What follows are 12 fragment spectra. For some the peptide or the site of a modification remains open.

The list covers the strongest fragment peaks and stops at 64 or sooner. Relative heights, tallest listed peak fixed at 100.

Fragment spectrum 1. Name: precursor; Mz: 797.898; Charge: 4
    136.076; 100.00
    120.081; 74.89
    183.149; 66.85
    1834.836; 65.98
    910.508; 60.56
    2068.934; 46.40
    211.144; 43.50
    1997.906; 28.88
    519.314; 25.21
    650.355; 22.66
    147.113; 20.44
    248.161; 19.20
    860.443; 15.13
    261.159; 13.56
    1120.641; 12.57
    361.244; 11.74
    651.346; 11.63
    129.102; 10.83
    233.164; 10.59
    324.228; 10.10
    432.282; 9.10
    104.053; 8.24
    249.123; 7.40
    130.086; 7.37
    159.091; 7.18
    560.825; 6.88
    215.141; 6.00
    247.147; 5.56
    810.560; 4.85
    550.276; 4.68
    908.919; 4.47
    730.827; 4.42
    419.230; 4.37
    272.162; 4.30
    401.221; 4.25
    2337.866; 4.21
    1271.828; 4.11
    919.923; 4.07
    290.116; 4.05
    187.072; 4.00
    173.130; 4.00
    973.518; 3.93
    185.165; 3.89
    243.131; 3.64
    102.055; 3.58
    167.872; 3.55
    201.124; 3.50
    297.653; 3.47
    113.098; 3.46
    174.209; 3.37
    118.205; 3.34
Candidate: E[Methyl]FEENIRDHFQFLDYAPILFMSALTK [10%] or EFE[Methyl]ENIRDHFQFLDYAPILFMSALTK [10%] or EFEE[Methyl]NIRDHFQFLDYAPILFMSALTK [10%] or another sequence or form [70%]
Localization is not certain.
Interpreted peaks (first sequence): 147.113 (y1 +K), 248.161 (y2 +T), 361.244 (y3 +L), 432.282 (y4 +A), 519.314 (y5 +S), 650.355 (y6 +M), 910.508 (y8 +LF), 1120.641 (y10 +PI), 560.825 (y10^2), 1834.836 (b14), 1997.906 (b15 +Y), 2068.934 (b16 +A), 129.102 (y1-H2O), 130.086 (y1-NH3), 908.919 (b14-H2O^2), 183.149 (int. PI-CO), 211.144 (int. PI), 215.141 (int. LT), 233.164 (int. FL-CO), 261.159 (int. FL), 272.162 (int. SAL), 290.116 (int. MSA), 324.228 (int. PIL), 102.055 (imm(E)), 104.053 (imm(M)), 120.081 (imm(F)), 136.076 (imm(Y))

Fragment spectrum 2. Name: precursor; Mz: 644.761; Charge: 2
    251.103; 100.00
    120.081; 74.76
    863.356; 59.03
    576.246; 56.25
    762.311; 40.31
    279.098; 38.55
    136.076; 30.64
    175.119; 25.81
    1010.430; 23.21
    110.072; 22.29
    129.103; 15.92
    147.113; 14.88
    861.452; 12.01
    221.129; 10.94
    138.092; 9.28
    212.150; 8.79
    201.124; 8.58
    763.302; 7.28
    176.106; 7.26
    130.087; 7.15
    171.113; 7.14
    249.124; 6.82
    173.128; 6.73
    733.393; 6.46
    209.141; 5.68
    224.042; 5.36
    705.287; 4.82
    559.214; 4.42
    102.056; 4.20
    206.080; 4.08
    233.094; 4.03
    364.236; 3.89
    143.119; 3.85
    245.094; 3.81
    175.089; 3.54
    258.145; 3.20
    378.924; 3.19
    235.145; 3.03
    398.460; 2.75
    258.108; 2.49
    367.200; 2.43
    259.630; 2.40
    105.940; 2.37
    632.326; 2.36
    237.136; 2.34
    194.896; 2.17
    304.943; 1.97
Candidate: unknown

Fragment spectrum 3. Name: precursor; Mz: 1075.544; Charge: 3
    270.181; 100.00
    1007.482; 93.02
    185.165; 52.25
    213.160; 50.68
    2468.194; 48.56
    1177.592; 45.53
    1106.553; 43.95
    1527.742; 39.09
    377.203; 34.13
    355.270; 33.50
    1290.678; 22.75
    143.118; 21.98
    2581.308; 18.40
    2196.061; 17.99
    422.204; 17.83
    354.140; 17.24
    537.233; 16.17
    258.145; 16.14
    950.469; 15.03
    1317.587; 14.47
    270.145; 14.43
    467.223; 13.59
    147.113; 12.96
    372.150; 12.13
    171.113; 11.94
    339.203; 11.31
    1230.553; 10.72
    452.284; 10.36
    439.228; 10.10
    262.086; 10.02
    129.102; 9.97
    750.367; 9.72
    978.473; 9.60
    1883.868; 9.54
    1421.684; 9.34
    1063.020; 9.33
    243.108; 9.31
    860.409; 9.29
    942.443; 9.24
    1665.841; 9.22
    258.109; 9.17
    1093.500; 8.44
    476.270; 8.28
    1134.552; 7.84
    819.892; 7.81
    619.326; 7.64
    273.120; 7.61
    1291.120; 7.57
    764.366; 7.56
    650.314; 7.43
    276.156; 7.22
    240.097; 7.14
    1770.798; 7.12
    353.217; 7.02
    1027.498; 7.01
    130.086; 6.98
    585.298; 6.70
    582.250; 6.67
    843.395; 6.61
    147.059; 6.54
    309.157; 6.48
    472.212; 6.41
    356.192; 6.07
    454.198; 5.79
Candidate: VLGISC[+71.0371]ISNAAAGILDQPLSHDEVME[+14.0157]VTEK [40%] or another sequence or form [60%]
Interpreted peaks: 147.113 (y1 +K), 276.156 (y2 +E), 377.203 (y3 +T), 476.270 (y4 +V), 619.326 (y5 +E[+14.0157]), 750.367 (y6 +M), 978.473 (y8 +EV), 1093.500 (y9 +D), 1230.553 (y10 +H), 1317.587 (y11 +S), 1527.742 (y13 +PL), 764.366 (y13^2), 1770.798 (y15 +DQ), 1883.868 (y16 +L), 942.443 (y16^2), 1027.498 (y18^2 +GI), 1063.020 (y19^2 +A), 2196.061 (y20 +A), 2468.194 (y23 +SNA), 2581.308 (y24 +I), 1291.120 (y24^2), 1421.684 (y26^2 +SC[+71.0371]), 213.160 (b2 +VL), 270.181 (b3 +G), 129.102 (y1-H2O), 130.086 (y1-NH3), 258.145 (y2-H2O), 819.892 (y14-NH3^2), 452.284 (b5-H2O), 185.165 (a2), 143.118 (int. LG-CO), 171.113 (int. LG), 262.086 (int. SC[+71.0371]), 273.120 (int. SNA), 339.203 (int. QPL)

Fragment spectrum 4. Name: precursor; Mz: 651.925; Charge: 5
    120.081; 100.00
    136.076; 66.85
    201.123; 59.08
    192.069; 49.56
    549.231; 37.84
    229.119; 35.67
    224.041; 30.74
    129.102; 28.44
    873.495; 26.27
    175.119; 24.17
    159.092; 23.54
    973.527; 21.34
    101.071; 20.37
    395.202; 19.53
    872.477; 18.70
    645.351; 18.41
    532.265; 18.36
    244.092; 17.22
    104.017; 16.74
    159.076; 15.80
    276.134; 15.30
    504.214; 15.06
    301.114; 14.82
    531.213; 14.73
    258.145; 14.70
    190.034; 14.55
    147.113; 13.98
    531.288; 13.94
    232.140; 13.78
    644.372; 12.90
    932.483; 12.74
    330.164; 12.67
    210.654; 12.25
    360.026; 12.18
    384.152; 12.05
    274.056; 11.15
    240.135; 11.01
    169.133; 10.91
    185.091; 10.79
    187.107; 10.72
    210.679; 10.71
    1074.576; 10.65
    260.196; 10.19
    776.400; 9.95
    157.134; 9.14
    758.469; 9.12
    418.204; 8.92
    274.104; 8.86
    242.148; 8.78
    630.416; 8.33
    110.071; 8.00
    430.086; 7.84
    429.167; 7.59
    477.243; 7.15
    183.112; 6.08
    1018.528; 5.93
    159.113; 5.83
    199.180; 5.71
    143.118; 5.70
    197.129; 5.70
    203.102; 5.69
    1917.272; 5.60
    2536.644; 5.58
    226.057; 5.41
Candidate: TGDAGFIQDGQ[+0.9840]IFC[+71.0371]QGRLDFQIKLHGYR [25%] or TGDAGFIQDGQIFC[+71.0371]QGRLDFQ[+0.9840]IKLHGYR [20%] or TGDAGFIQDGQIFC[+71.0371]Q[+0.9840]GRLDFQIKLHGYR [20%] or TGDAGFIQ[+0.9840]DGQIFC[+71.0371]QGRLDFQIKLHGYR [20%] or another sequence or form [15%]
Source protein: D-alanine--D-alanyl carrier protein ligase (dltA, P39581)
Residues: 380-407
Interpreted peaks (first sequence): 175.119 (y1 +R), 395.202 (y3 +GY), 532.265 (y4 +H), 645.351 (y5 +L), 159.076 (b2 +TG), 274.104 (b3 +D), 549.231 (b6 +AGF), 1074.576 (y17-NH3^2), 384.152 (b5-H2O), 531.213 (b6-H2O), 244.092 (int. GDA), 276.134 (int. AGF), 301.114 (int. QDG), 101.071 (imm(Q)), 110.071 (imm(H)), 120.081 (imm(F)), 136.076 (imm(Y))

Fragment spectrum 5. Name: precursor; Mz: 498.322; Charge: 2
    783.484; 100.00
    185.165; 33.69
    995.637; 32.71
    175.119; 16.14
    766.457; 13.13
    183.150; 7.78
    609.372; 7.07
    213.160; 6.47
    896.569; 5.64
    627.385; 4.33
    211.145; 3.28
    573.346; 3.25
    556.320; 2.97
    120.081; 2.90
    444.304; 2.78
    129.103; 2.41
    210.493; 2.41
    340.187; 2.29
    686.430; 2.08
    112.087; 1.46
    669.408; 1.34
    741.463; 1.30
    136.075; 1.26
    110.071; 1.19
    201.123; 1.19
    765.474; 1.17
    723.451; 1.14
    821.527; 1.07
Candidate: VIPIELRR [99%]
Chemical formula: C45H82N14O11
Matched intensity: 93%
Source protein: Transition state regulatory protein AbrB (abrB, P08874)
Residues: 19-26
Interpreted peaks: 175.119 (y1 +R), 444.304 (y3 +LR), 573.346 (y4 +E), 686.430 (y5 +I), 783.484 (y6 +P), 896.569 (y7 +I), 213.160 (b2 +VI), 821.527 (b7), 556.320 (y4-NH3), 669.408 (y5-NH3), 765.474 (y6-H2O), 766.457 (y6-NH3), 185.165 (a2), 995.637 (precursor), 183.150 (int. IP-CO), 211.145 (int. IP), 340.187 (int. PIE), 609.372 (int. PIELR), 112.087 (imm(R-NH3))

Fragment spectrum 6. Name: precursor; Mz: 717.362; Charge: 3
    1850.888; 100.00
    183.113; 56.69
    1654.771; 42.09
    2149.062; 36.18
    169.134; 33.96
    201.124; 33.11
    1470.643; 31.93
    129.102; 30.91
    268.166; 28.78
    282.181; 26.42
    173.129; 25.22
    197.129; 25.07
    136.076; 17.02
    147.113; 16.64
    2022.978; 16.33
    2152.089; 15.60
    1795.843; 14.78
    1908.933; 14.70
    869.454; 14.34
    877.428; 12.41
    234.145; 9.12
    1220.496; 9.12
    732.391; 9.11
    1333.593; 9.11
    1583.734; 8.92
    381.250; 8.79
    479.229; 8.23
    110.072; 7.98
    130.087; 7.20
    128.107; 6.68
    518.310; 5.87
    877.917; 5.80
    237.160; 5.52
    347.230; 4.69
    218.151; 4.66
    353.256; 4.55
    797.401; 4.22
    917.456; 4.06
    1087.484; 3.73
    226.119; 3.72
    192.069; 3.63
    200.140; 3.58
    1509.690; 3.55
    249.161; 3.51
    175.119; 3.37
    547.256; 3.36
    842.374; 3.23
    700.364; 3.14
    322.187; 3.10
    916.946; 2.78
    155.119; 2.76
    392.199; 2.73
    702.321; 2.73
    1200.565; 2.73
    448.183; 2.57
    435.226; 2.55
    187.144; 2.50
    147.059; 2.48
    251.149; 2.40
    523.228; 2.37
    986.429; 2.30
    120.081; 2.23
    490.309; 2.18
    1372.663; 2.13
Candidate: VTVPVAIHLD[-18.0106]HGSSFESC[+71.0371]AK [40%] or another sequence or form [60%]
Interpreted peaks: 147.113 (y1 +K), 218.151 (y2 +A), 392.199 (y3 +C[+71.0371]), 479.229 (y4 +S), 842.374 (y7 +SFE), 986.429 (y9 +GS), 1220.496 (y11 +D[-18.0106]H), 1333.593 (y12 +L), 1470.643 (y13 +H), 1583.734 (y14 +I), 1654.771 (y15 +A), 877.428 (y16^2 +V), 1850.888 (y17 +P), 201.124 (b2 +VT), 129.102 (y1-H2O), 130.087 (y1-NH3), 200.140 (y2-H2O), 916.946 (y17-H2O^2), 183.113 (b2-H2O), 282.181 (b3-H2O), 173.129 (a2), 169.134 (int. VP-CO), 197.129 (int. VP), 251.149 (int. IH), 268.166 (int. PVA), 322.187 (int. AIH), 381.250 (int. PVAI), 518.310 (int. PVAIH), 110.072 (imm(H)), 120.081 (imm(F)), 917.456 (y17-H2O^2 13C)

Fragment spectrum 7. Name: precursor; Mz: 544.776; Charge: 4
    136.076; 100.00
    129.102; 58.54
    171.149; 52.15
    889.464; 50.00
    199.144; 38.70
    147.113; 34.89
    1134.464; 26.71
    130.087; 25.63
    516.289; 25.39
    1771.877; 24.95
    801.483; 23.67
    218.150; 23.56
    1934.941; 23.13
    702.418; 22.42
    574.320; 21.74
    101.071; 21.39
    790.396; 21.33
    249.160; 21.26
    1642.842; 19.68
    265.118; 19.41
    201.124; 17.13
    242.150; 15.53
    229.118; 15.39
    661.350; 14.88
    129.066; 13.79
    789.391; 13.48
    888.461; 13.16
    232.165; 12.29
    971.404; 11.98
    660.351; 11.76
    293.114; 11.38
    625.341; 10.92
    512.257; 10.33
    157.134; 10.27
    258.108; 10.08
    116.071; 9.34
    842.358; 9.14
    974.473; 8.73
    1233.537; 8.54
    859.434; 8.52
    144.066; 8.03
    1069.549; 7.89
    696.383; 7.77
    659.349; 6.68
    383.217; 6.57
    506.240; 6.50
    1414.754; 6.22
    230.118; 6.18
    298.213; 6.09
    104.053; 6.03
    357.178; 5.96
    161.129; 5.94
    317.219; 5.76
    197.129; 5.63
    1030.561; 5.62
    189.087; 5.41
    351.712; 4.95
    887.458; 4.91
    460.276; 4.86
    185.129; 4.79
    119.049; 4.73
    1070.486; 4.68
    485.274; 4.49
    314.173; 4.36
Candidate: GAIYEGRPNGMNDVKNE[Methyl]VAK [90%]
Chemical formula: C92H150N28O31S
Matched intensity: 53%
Source protein: Bifunctional malic/malolactic enzyme (ytsJ, O34962)
Residues: 218-237
Interpreted peaks: 147.113 (y1 +K), 218.150 (y2 +A), 317.219 (y3 +V), 460.276 (y4 +E[Methyl]), 574.320 (y5 +N), 702.418 (y6 +K), 351.712 (y6^2), 801.483 (y7 +V), 1030.561 (y9 +ND), 1642.842 (y15), 1771.877 (y16 +E), 1934.941 (y17 +Y), 129.066 (b2 +GA), 242.150 (b3 +I), 129.102 (y1-H2O), 130.087 (y1-NH3), 201.124 (y2-NH3), 101.071 (a2), 157.134 (int. AI-CO), 185.129 (int. AI), 258.108 (int. NE[Methyl]), 265.118 (int. YE-CO), 293.114 (int. YE), 314.173 (int. E[Methyl]VA), 357.178 (int. NE[Methyl]V), 485.274 (int. VKNE[Methyl]), 506.240 (int. YEGR), 104.053 (imm(M)), 136.076 (imm(Y))

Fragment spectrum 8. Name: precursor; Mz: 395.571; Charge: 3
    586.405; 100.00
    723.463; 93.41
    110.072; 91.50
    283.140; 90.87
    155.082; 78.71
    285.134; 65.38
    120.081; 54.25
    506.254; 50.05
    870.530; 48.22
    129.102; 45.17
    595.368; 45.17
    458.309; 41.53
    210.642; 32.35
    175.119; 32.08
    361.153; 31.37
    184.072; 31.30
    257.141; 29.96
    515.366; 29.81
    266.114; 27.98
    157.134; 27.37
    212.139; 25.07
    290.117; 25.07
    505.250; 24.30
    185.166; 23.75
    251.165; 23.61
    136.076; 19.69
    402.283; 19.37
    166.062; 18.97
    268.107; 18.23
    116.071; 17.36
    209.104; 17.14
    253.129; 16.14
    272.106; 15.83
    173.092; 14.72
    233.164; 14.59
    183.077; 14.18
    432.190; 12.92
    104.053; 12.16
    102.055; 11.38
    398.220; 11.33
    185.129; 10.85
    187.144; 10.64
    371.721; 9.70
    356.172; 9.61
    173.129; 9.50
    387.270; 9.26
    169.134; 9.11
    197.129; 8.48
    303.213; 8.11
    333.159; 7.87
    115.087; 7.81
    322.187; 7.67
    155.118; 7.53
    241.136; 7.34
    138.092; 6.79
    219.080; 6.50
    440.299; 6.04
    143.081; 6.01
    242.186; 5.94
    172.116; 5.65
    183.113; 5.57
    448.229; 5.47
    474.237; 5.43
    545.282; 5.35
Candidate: EAIFHALVRK with an M+1 precursor [99%]
Chemical formula: C55H90N16O13
Matched intensity: 36%
Interpreted peaks: 303.213 (y2 +RK), 402.283 (y3 +V), 515.366 (y4 +L), 586.405 (y5 +A), 723.463 (y6 +H), 870.530 (y7 +F), 129.102 (y1-H2O), 183.077 (b2-H2O), 102.055 (a1), 173.092 (a2), 322.187 (int. HAL), 356.172 (int. FHA), 398.220 (int. IFH), 440.299 (int. ALVR), 110.072 (imm(H)), 120.081 (imm(F))

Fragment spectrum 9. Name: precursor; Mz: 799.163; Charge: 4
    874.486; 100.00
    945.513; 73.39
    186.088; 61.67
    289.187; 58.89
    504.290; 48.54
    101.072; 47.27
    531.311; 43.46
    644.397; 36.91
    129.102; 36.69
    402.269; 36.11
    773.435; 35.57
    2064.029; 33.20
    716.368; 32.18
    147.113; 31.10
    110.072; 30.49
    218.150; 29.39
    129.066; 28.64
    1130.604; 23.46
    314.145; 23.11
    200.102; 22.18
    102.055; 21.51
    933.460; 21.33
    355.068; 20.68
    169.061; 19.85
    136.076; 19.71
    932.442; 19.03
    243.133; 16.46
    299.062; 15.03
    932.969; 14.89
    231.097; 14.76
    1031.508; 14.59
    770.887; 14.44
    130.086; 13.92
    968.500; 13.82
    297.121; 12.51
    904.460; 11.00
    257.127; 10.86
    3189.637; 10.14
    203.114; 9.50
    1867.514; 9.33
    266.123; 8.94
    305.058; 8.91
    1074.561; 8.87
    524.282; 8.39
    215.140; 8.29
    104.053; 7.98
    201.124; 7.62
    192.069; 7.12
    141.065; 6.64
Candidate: RYALPN[Deamidated]SEVMIHQPLGGAQGQATEIEIAAK [95%]
Chemical formula: C139H225N39O45S
Matched intensity: 87%
Source protein: ATP-dependent Clp protease proteolytic subunit (clpP, P80244)
Residues: 112-141
Interpreted peaks: 147.113 (y1 +K), 218.150 (y2 +A), 289.187 (y3 +A), 402.269 (y4 +I), 531.311 (y5 +E), 644.397 (y6 +I), 773.435 (y7 +E), 874.486 (y8 +T), 945.513 (y9 +A), 1130.604 (y11 +GQ), 504.290 (b4), 716.368 (b6 +PN[Deamidated]), 932.442 (b8 +SE), 1031.508 (b9 +V), 770.887 (b13^2), 904.460 (b16^2 +PLG), 932.969 (b17^2 +G), 968.500 (b18^2 +A), 2064.029 (b19 +Q), 129.102 (y1-H2O), 130.086 (y1-NH3), 201.124 (y2-NH3), 129.066 (int. GA), 186.088 (int. QG), 200.102 (int. AQ), 215.140 (int. EI-CO), 231.097 (int. TE), 243.133 (int. EI), 266.123 (int. HQ), 314.145 (int. QGQ), 524.282 (int. PLGGAQ), 101.072 (imm(Q)), 102.055 (imm(E)), 104.053 (imm(M)), 110.072 (imm(H)), 136.076 (imm(Y))

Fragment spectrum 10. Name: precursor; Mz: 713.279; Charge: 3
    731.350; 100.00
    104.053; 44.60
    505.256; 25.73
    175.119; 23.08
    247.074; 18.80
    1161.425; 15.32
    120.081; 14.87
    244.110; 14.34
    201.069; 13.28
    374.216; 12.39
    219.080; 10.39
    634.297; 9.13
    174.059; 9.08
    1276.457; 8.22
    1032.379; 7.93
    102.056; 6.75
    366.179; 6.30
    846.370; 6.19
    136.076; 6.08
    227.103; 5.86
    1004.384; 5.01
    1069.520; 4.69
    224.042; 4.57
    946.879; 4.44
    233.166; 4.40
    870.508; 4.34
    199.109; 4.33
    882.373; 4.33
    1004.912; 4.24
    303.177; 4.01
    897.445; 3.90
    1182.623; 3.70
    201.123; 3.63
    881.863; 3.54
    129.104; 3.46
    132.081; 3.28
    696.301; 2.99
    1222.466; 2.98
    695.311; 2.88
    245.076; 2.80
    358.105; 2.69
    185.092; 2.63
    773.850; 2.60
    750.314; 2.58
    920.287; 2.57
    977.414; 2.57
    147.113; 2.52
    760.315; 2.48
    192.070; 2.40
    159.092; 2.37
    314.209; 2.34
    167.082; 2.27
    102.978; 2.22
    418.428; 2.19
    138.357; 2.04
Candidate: MDENMEFLEMDPEMAQR with a sodium ion in place of a proton (+21.982 Da); the site is not settled [90%]
Source protein: Vegetative protein 296 (sufC, P80866)
Residues: 126-142
Interpreted peaks: 175.119 (y1 +R), 303.177 (y2 +Q), 374.216 (y3 +A), 505.256 (y4 +M), 634.297 (y5 +E), 731.350 (y6 +P), 366.179 (y6^2), 846.370 (y7 +D), 977.414 (y8 +M), 881.863 (y14^2), 247.074 (b2 +MD), 1032.379 (b8), 1161.425 (b9 +E), 750.314 (y12-H2O^2), 358.105 (b3-H2O), 219.080 (a2), 1004.384 (a8), 199.109 (int. PE-CO), 227.103 (int. PE), 245.076 (int. DE), 102.056 (imm(E)), 104.053 (imm(M)), 120.081 (imm(F))

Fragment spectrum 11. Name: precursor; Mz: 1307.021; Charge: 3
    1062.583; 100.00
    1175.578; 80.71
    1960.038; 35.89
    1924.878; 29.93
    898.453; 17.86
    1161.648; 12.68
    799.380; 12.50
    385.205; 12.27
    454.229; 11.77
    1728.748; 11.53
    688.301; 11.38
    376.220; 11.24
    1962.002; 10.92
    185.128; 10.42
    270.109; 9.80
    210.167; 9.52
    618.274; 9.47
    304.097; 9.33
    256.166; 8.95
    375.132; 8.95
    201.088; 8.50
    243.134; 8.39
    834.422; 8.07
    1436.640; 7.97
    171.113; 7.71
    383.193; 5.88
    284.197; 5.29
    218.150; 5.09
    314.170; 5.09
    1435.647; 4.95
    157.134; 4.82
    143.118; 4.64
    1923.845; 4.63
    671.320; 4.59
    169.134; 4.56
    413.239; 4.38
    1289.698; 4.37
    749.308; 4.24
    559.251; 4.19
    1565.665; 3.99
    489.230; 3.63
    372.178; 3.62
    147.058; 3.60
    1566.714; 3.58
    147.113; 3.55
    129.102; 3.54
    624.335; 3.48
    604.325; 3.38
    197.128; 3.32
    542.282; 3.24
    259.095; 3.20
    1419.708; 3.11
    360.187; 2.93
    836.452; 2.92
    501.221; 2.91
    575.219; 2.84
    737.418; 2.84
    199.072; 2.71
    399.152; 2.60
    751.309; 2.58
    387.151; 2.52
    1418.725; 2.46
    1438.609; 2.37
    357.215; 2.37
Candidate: AVLEEEQVPEVLSTFAAKLEELEEFTPDNIKASIK with an M+2 precursor [60%] or another sequence or form [40%]
Interpreted peaks: 147.113 (y1 +K), 171.113 (b2 +AV), 284.197 (b3 +L), 413.239 (b4 +E), 542.282 (b5 +E), 671.320 (b6 +E), 799.380 (b7 +Q), 898.453 (b8 +V), 129.102 (y1-H2O), 143.118 (a2)

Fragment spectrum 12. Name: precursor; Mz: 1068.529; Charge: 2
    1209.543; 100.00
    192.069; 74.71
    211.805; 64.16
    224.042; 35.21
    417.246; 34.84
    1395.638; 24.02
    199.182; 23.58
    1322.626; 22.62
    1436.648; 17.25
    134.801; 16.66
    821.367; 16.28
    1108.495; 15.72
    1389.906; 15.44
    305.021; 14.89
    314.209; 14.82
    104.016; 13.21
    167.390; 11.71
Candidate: unknown

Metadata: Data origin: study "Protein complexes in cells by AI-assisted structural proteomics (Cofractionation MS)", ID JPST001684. The analysed material came from Bacillus subtilis subsp. subtilis str. 168. Proteins were proteolysed with trypsin. Source instrument: Q Exactive.